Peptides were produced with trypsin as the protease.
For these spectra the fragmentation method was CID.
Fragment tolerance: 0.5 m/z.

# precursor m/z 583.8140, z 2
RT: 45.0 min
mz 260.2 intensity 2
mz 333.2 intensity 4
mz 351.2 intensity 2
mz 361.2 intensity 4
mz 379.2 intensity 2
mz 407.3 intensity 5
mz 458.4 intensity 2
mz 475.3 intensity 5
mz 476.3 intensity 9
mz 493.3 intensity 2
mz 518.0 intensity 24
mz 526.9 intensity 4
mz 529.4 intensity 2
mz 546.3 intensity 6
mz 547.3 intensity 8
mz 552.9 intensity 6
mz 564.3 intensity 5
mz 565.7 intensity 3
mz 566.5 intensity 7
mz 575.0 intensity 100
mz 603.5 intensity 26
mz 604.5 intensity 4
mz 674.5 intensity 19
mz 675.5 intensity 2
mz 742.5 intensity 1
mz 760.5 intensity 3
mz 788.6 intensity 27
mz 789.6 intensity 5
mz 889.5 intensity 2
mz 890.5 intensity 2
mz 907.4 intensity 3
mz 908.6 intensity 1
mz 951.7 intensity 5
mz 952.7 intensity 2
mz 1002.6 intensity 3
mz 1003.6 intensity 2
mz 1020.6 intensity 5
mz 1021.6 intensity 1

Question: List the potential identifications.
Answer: GGTYNAPVFLK [99%]

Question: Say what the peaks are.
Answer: 260.2 y2; 407.3 y3; 603.5 y5; 674.5 y6; 788.6 y7; 951.7 y8; 526.9 y9(2+); 493.3 b5; 564.3 b6; 760.5 b8; 907.4 b9; 1020.6 b10; 518.0 y9-18(2+); 361.2 b4-18; 475.3 b5-18; 546.3 b6-18; 547.3 b6-17; 742.5 b8-18; 889.5 b9-18; 1002.6 b10-18; 351.2 a4; 476.3 y8(2+) or b5-17; 575.0 prec-18(2+); 604.5 y5 M+1; 675.5 y6 M+1; 789.6 y7 M+1; 908.6 b9 M+1; 952.7 y8 M+1; 1021.6 b10 M+1

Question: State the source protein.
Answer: Listeria/Bacterioides repeat-containing protein (SAMN02745229_03511, A0A1M6DFM6, Butyrivibrio fibrisolvens), residues 751 to 761.